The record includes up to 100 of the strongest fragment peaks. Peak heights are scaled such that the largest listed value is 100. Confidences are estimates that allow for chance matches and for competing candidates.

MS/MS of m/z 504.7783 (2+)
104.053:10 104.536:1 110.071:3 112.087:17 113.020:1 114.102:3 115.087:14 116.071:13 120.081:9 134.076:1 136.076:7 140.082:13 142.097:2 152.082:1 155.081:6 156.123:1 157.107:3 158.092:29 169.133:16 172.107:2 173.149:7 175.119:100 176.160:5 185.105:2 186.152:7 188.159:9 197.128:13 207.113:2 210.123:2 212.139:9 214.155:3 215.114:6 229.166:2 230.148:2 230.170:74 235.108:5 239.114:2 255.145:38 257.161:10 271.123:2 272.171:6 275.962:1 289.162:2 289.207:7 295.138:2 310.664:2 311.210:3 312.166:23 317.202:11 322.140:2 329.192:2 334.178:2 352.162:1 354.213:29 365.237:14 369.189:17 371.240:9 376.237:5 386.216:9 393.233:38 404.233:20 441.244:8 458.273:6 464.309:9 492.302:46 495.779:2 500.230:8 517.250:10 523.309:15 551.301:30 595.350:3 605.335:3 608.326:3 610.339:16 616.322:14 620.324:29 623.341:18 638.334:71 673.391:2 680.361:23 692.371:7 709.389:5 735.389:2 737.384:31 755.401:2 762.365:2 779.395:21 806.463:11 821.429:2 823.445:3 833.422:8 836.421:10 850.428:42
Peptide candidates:
* (tmt)-YVMGGPR: 99%
PTMs: a TMT 6/10/11-plex tag on the N-terminus
Molecular formula: C42[13C]4H74N11[15N]O11S
Monoisotopic mass: 1007.5425 Da
Precursor mass error: -0.5 ppm
Intensity explained: 50%
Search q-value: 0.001
Measured neutral mass: 1007.542 Da
Order taken from the database: none
Assignments:
175.119: y(1) +R
272.171: y(2) +P
329.192: y(3) +G
386.216: y(4) +G
517.250: y(5) +M
616.322: y(6) +V
393.233: b(1) +(tmt)-Y
492.302: b(2) +V
623.341: b(3) +M
680.361: b(4) +G
737.384: b(5) +G
157.107: y(1)-18
158.092: y(1)-17
255.145: y(2)-17
312.166: y(3)-17
369.189: y(4)-17
500.230: y(5)-17
605.335: b(3)-18
365.237: a(1)
464.309: a(2)
595.350: a(3)
709.389: a(5)
155.081: internal GP
104.053: imm. M
112.087: imm. R-17
136.076: imm. Y
230.170: intact tag

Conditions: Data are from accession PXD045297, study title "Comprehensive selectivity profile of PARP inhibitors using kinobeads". Biological source: Homo sapiens. Conditions of this sample: material: lysate mix of HEK293, K-562, HepG2 cells and placenta; method: kinobeads pull-down, TMT labelled. The peptides come from proteins digested with trypsin.